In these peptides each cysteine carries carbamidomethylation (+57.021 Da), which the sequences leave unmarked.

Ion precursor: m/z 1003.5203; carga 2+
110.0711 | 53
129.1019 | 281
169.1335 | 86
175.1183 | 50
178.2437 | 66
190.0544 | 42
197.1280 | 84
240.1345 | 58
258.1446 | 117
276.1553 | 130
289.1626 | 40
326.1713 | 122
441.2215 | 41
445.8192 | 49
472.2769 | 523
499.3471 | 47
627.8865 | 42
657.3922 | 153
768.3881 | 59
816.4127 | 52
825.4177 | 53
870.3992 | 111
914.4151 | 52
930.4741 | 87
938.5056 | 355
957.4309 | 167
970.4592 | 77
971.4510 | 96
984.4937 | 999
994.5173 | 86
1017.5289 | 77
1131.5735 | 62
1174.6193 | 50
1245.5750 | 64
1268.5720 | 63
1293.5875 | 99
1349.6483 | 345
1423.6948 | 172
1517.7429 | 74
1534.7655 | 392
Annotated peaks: 276.16 [y2]; 472.28 [y4]; 657.39 [y6]; 825.42 [y13^2]; 1017.53 [b8]; 1131.57 [b9]; 1349.65 [b10]; 1534.77 [b12]; 816.41 [b13^2]; 930.47 [b15^2]; 129.10 [y1-H2O]; 258.14 [y2-H2O]; 1517.74 [b12-NH3]; 994.52 [precursor-H2O^2]; 326.17 [PVE internal]
Shortlist:
* LKDLEFRDNW(diox)GKPVEK (90%)
Monoisotopic mass: 2005.0269 Da
Precursor error: -0.4 ppm
Measured neutral mass: 2005.026 Da
Order not shown by the fragments: L1-D3, L4-D8, G11-K12

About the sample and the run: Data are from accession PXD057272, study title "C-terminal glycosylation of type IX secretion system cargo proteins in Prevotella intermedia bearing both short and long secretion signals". The sample material stems from Prevotella intermedia ATCC 25611 = DSM 20706. Conditions of this sample: strain: ATCC 25611; medium: brain-heart infusion and tryptic soy broth with hemin, vitamin K and cysteine; time: 24 h growth. Protein cleavage by trypsin. Instrument = Orbitrap Fusion Lumos.